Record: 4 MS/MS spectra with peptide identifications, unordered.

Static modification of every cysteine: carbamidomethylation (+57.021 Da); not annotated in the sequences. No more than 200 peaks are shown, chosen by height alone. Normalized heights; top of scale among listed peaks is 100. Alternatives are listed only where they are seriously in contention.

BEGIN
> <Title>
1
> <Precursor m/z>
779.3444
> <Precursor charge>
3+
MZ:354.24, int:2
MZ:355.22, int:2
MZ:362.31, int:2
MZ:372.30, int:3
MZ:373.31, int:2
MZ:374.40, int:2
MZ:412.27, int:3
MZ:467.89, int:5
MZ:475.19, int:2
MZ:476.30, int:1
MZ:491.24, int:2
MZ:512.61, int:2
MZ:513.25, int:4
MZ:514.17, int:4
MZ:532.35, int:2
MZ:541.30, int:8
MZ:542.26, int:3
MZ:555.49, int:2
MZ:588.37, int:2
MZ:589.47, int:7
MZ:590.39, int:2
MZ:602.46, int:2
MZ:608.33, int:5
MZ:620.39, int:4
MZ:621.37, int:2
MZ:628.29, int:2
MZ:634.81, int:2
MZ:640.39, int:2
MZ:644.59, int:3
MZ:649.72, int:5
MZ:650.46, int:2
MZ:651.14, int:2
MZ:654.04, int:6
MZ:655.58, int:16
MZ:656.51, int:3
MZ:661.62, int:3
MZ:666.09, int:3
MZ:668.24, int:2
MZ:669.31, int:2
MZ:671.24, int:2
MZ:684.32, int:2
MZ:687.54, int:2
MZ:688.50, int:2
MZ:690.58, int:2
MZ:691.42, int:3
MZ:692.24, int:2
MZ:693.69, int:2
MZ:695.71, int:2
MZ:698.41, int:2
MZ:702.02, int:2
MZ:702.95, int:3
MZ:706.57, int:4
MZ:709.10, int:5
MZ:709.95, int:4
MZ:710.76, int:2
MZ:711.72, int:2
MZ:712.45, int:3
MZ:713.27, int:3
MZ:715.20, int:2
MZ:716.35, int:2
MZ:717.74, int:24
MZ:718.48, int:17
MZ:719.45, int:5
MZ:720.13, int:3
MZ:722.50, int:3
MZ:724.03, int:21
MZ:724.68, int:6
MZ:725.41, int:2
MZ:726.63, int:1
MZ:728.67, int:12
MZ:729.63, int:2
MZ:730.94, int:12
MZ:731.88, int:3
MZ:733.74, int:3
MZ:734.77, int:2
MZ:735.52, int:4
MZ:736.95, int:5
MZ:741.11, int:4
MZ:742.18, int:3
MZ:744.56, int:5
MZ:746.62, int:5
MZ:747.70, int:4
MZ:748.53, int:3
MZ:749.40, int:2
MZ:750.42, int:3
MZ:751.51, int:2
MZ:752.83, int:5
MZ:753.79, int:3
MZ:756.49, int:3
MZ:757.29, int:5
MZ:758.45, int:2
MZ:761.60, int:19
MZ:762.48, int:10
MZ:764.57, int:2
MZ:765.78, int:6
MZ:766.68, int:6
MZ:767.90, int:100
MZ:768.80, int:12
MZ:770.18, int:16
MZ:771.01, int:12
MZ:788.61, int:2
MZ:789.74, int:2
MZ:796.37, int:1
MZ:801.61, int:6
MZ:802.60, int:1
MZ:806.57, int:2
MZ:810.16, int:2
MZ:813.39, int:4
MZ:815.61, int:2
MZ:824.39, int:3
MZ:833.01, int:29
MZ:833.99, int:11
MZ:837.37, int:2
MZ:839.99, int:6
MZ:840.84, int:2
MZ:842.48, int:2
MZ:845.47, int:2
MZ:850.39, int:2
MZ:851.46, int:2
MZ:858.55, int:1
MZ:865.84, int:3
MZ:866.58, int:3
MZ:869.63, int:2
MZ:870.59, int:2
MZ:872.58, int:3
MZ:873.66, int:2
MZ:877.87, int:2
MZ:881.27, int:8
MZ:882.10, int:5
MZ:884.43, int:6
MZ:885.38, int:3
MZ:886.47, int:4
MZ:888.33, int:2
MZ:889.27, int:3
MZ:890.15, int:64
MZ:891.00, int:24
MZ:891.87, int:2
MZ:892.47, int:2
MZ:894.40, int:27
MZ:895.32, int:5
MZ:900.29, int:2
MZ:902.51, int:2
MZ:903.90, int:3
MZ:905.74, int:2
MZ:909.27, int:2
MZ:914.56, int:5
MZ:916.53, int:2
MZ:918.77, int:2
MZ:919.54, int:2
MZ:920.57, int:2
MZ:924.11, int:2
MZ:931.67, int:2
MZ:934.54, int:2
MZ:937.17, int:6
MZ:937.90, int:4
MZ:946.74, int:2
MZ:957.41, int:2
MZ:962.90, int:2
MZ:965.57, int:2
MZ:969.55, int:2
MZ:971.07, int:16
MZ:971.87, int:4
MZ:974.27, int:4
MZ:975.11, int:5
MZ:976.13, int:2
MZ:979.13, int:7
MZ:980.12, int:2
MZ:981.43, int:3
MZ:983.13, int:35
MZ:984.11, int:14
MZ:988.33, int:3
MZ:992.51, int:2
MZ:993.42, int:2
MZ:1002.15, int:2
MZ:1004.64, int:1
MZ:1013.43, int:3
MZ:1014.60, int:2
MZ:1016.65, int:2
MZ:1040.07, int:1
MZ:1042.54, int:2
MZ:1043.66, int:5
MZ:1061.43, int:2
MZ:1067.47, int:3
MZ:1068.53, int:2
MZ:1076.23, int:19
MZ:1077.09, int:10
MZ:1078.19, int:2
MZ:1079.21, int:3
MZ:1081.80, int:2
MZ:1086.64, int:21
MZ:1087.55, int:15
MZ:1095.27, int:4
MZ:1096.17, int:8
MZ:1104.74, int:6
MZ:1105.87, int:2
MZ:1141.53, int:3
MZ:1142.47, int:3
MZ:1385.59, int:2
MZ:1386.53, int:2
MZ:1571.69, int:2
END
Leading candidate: QGWWNDDQENEWKEESKK, 99%
Mods: none; Elemental formula: C102H142N28O36; Precursor error: -1.2 ppm; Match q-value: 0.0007; Residues whose order the peaks leave open: Q1-G2, D6-K13, S16-K18
Marked peaks: 890.15 -> y14++, 983.13 -> y15++, 833.01 -> y13++, 717.74 -> y11++ or y16+++, 1086.64 -> b17-H2O++, 1076.23 -> y16++, 770.18 -> b6-NH3+, 730.94 -> b17+++ or y17-H2O+++, 881.27 -> y14-H2O++ or y14-NH3++, 620.39 -> y5+, 372.30 -> b3+, 491.24 -> y4+, 362.31 -> y3+, 621.37 -> y5+ M+1

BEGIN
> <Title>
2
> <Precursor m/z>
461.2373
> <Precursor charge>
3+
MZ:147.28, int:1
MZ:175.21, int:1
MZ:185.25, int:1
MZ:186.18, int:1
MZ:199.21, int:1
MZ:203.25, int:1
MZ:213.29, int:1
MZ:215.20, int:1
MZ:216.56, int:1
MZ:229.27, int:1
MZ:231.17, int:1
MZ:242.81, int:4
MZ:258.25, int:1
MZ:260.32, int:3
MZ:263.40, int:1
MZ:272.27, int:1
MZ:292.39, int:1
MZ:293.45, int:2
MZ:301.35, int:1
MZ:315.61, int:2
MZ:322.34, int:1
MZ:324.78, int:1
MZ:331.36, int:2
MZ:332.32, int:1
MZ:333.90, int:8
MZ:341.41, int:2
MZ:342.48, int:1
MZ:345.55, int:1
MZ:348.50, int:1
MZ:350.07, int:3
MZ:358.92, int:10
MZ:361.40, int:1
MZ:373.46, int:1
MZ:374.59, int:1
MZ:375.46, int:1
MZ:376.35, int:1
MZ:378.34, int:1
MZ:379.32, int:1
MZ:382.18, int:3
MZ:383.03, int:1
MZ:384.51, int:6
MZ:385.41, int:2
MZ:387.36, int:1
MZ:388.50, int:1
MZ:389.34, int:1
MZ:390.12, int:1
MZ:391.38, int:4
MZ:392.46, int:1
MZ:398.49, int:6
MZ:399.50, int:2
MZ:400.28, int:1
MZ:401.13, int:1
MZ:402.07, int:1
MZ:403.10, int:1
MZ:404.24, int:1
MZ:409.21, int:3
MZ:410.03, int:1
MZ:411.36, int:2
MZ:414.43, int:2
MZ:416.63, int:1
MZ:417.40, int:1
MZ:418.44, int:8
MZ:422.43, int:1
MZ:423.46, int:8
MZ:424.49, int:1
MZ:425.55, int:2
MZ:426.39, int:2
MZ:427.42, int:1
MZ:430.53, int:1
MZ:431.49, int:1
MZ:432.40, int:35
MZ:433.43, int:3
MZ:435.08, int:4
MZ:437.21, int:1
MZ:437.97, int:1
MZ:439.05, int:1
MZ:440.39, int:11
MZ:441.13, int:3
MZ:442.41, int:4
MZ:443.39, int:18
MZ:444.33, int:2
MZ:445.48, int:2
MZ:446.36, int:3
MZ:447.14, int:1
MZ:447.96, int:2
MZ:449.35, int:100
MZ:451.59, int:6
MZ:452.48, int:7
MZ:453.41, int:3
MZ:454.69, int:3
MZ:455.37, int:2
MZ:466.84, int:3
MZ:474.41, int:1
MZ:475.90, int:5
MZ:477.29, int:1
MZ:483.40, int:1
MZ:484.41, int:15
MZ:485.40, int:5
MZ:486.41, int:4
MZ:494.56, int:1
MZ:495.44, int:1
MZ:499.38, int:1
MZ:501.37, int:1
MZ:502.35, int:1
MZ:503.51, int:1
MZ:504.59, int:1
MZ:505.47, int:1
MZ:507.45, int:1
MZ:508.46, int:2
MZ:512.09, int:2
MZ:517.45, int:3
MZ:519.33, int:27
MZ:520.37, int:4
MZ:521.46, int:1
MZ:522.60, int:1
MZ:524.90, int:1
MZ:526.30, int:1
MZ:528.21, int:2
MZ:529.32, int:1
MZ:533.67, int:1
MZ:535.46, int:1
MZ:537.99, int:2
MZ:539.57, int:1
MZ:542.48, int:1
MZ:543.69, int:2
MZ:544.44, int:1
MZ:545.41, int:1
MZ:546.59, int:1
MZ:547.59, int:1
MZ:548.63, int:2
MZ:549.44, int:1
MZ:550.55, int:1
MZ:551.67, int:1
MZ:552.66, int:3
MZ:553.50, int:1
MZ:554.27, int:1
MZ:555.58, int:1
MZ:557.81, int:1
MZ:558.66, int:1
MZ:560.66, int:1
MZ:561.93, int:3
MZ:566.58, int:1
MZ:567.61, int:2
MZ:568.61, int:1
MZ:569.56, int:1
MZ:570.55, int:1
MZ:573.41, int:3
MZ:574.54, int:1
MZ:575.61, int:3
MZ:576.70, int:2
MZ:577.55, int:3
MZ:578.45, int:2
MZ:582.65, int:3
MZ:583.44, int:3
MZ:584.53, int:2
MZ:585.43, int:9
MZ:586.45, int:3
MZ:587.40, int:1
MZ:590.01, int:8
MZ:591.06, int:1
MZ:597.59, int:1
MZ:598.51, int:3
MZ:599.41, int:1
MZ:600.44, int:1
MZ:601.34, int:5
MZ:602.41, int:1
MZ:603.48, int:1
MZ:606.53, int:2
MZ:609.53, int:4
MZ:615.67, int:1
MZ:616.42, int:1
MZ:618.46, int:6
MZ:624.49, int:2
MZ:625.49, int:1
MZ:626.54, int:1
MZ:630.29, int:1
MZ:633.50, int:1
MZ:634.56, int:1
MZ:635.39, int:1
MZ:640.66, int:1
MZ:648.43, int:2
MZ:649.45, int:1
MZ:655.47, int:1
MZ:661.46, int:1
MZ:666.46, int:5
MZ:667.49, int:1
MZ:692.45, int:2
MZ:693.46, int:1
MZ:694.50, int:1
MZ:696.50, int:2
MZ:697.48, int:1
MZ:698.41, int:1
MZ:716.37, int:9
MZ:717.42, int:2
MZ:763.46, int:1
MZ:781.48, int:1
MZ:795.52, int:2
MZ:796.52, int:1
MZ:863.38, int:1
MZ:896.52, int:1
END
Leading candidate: DRLTDDFSTALK, 99%
Mods: none; Elemental formula: C59H96N16O22; Precursor error: +1.1 ppm; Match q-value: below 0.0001; Residues whose order the peaks leave open: D1-D5
Marked peaks: 432.40 -> y4+ or b7++, 519.33 -> y5+, 358.92 -> b6++, 716.37 -> b6+, 423.46 -> b7-H2O++, 333.90 -> y6++, 618.46 -> b11++, 601.34 -> b5+, 475.90 -> b8++, 666.46 -> y6+, 391.38 -> y7++, 520.37 -> y5+ M+1, 561.93 -> b10++, 331.36 -> y3+, 717.42 -> b6+ M+1, 667.49 -> y6+ M+1, 602.41 -> b5+ M+1

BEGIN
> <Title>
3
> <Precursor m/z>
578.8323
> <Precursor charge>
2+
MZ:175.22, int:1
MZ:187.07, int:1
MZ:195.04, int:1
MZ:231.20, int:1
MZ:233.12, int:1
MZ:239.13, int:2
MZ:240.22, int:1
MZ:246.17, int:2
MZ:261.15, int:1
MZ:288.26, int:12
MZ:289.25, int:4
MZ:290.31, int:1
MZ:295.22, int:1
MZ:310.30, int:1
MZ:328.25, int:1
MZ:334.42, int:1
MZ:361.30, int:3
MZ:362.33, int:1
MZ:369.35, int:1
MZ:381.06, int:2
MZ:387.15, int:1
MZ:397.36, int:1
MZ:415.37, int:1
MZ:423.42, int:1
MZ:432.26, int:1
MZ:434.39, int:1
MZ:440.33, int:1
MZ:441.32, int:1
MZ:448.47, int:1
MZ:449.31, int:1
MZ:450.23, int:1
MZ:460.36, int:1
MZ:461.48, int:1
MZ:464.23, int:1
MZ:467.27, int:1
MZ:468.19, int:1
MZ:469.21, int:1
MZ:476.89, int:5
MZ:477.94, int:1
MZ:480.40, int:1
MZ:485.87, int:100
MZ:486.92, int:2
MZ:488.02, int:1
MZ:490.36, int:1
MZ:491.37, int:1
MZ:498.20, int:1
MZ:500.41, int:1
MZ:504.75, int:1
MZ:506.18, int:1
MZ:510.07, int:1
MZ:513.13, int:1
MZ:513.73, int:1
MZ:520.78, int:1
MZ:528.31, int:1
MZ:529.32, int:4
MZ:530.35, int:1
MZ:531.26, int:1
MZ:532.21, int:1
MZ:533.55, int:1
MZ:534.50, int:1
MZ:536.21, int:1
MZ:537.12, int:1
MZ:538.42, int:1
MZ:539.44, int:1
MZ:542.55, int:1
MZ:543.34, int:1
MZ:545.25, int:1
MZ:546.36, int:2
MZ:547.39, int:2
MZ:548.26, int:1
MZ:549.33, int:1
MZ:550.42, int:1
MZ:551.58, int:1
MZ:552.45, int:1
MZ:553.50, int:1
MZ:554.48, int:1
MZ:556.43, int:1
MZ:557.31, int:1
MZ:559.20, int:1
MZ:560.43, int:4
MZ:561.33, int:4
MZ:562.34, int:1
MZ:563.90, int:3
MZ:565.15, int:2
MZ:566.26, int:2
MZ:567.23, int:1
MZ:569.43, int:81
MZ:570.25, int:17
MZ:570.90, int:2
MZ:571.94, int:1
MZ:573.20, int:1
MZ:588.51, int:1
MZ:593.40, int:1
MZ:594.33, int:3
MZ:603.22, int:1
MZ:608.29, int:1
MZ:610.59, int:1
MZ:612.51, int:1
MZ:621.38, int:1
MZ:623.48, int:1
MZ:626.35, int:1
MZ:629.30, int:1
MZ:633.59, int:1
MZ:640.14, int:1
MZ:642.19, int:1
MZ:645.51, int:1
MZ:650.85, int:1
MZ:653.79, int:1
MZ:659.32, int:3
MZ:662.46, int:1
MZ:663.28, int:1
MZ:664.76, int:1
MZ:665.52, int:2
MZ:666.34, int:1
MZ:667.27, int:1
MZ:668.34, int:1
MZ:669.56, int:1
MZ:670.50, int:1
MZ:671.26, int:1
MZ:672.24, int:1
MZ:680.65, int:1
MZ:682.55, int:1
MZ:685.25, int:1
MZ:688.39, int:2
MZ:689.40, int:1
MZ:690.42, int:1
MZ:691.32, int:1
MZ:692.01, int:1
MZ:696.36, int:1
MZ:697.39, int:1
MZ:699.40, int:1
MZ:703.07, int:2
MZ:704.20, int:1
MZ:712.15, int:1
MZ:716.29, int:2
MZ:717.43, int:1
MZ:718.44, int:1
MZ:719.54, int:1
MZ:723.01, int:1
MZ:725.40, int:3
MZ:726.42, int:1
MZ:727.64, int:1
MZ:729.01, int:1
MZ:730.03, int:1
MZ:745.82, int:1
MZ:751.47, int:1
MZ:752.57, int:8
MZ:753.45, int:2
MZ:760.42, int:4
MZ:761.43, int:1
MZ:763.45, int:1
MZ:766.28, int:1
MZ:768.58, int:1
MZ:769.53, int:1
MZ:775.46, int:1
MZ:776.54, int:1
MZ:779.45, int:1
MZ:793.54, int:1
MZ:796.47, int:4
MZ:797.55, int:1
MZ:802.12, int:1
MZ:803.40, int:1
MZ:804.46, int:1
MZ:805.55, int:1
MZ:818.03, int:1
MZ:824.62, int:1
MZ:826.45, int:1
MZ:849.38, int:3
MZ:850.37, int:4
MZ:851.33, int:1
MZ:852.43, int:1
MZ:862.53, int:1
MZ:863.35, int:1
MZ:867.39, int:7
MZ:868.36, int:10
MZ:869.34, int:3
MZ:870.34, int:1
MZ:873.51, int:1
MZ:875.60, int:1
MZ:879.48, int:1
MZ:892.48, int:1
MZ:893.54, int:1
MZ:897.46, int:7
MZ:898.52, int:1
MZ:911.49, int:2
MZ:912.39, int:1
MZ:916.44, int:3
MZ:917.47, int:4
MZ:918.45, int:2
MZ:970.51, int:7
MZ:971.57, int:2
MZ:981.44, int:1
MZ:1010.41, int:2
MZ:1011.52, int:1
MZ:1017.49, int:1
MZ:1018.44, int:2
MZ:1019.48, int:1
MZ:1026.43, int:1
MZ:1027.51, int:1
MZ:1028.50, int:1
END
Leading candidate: VSPLTQAVDVK, 99%
Mods: none; Elemental formula: C51H89N13O17; Precursor error: +0.1 ppm; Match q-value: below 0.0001; Residues whose order the peaks leave open: P3-L4, Q6-V8, V10-K11
Marked peaks: 485.87 -> y9++, 569.43 -> p-H2O++, 970.51 -> y9+, 796.47 -> b8+, 760.42 -> y7+, 529.32 -> y10++, 659.32 -> y6+, 361.30 -> y3+, 246.17 -> y2+, 911.49 -> b9+, 971.57 -> y9+ M+1, 761.43 -> y7+ M+1, 912.39 -> b9+ M+1, 797.55 -> b8+ M+1

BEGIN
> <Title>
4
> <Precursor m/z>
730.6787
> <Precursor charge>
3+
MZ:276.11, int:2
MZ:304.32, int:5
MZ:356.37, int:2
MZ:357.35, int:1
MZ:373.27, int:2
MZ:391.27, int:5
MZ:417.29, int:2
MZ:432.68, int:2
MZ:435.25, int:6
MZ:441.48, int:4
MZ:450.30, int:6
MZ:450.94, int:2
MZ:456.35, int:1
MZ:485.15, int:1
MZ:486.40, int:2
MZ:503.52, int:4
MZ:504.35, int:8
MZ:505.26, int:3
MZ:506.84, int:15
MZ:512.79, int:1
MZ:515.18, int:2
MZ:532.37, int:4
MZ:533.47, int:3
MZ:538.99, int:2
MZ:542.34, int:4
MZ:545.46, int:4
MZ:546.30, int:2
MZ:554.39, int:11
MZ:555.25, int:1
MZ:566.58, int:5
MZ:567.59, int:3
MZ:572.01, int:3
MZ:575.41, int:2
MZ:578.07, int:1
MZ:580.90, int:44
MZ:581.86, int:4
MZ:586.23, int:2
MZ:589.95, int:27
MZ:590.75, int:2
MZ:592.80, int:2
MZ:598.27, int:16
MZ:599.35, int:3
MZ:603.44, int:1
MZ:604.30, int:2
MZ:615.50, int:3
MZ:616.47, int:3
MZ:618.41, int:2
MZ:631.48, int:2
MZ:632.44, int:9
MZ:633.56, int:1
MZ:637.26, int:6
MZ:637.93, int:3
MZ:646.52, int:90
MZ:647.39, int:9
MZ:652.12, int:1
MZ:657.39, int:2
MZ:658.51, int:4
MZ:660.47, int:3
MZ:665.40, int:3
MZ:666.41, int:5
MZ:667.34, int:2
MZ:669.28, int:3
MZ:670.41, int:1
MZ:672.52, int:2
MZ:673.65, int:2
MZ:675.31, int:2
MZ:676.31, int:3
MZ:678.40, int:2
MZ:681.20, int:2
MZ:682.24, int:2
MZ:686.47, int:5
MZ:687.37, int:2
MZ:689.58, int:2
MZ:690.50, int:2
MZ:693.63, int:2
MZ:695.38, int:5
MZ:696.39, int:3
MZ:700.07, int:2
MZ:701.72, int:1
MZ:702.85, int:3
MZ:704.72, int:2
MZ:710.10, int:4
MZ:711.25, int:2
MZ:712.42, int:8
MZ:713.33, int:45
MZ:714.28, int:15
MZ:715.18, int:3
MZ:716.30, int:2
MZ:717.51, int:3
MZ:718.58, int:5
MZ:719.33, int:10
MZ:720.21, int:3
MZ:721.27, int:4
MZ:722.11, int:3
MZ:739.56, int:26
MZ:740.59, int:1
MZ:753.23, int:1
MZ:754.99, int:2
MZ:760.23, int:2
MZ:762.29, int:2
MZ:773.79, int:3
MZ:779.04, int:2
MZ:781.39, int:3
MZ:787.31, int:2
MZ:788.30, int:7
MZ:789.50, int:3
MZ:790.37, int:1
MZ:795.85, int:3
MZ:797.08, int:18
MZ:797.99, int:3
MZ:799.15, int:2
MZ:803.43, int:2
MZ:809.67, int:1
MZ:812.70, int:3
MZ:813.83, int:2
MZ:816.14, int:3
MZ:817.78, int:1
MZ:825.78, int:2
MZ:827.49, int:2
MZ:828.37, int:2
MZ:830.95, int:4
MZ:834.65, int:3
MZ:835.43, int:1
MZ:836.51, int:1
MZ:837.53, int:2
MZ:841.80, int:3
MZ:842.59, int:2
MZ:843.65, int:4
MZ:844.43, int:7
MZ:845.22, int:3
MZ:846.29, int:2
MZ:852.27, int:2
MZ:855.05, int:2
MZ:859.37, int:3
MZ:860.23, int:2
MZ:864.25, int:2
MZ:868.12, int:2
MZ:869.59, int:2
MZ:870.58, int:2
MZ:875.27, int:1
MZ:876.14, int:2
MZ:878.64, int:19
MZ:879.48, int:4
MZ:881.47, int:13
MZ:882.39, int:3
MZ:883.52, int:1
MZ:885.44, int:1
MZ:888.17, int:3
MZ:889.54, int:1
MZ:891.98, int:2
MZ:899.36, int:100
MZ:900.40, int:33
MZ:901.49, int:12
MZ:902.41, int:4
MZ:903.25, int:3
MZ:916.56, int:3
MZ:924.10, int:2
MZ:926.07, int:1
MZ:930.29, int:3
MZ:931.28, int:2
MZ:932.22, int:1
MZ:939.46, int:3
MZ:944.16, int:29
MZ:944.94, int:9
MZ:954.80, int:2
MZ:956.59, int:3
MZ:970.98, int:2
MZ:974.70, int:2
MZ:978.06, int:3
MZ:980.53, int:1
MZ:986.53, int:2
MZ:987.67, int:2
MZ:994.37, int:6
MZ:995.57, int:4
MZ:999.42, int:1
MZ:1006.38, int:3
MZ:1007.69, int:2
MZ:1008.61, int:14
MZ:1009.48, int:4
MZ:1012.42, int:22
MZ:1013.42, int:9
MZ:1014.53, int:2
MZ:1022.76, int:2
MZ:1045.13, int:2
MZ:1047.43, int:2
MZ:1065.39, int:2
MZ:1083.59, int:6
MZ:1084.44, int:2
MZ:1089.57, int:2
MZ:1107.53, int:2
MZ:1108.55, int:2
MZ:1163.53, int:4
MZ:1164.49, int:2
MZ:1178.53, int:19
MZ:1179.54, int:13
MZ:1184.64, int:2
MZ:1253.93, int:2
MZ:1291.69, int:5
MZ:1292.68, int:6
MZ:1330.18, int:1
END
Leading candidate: DFKIPEEFTAIWDYMER, 99%
Mods: none; Elemental formula: C102H144N22O30S; Precursor error: +0.1 ppm; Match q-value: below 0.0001; Residues whose order the peaks leave open: D1-K3, P5-E7
Marked peaks: 899.36 -> y6+, 646.52 -> b11++, 713.33 -> y5+, 580.90 -> b10-H2O++, 944.16 -> b15++, 589.95 -> b10++, 739.56 -> b12++, 1012.42 -> y7+, 1178.53 -> b10+, 878.64 -> b14++, 797.08 -> b13++, 598.27 -> y4+, 506.84 -> y7++, 714.28 -> y5+ M+1, 1008.61 -> b16++, 1179.54 -> b10+ M+1, 554.39 -> b9++, 1013.42 -> y7+ M+1, 712.42 -> b6-H2O+, 504.35 -> b4+, 435.25 -> y3+, 1291.69 -> b11+, 391.27 -> b3+, 859.37 -> b7+, 599.35 -> y4+ M+1, 1006.38 -> b8+, 505.26 -> b4+ M+1, 592.80 -> y9++

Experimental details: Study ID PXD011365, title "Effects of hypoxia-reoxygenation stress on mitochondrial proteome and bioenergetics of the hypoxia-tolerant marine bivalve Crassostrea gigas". The sample derives from Magallana gigas. Protease used: trypsin. Low-resolution MS/MS; allow 0.5 m/z on fragment masses.